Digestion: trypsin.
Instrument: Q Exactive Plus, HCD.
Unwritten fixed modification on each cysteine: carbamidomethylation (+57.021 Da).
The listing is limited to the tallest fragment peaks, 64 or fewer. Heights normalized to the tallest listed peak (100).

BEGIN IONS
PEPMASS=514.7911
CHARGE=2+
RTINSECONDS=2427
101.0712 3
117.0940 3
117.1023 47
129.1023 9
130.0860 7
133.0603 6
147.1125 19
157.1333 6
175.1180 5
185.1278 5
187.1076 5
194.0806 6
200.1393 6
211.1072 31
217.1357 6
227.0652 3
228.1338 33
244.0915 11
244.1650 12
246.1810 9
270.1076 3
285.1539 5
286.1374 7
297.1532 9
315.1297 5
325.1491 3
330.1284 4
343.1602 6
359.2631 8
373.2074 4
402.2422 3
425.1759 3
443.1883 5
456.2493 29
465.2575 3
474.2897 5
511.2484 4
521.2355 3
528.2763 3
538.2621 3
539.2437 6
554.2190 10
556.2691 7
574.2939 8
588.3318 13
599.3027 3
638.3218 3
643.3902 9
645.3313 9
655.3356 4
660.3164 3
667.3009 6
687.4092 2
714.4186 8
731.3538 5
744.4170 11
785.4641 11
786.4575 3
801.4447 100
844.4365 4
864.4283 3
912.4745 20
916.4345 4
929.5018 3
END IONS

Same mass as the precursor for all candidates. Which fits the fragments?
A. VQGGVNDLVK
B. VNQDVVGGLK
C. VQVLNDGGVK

A, VQGGVNDLVK.

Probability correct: 99%
Peak identities:
* 147.1125 = y1
* 246.1810 = y2
* 359.2631 = y3
* 474.2897 = y4
* 588.3318 = y5
* 687.4092 = y6
* 744.4170 = y7
* 801.4447 = y8
* 929.5018 = y9
* 465.2575 = y9++
* 228.1338 = b2
* 285.1539 = b3
* 129.1023 = y1-H2O
* 130.0860 = y1-NH3
* 912.4745 = y9-NH3
* 456.2493 = y9-H2O++
* 211.1072 = b2-NH3
* 325.1491 = b4-NH3
* 538.2621 = b6-NH3
* 200.1393 = a2
* 343.1602 = int. NDL
* 101.0712 = immonium Q
Apparently also in the isolation window: LGDVAGDINR (2+), giving y1 175.1180, b3 286.1374, y3 402.2422, y5 574.2939, y6 645.3313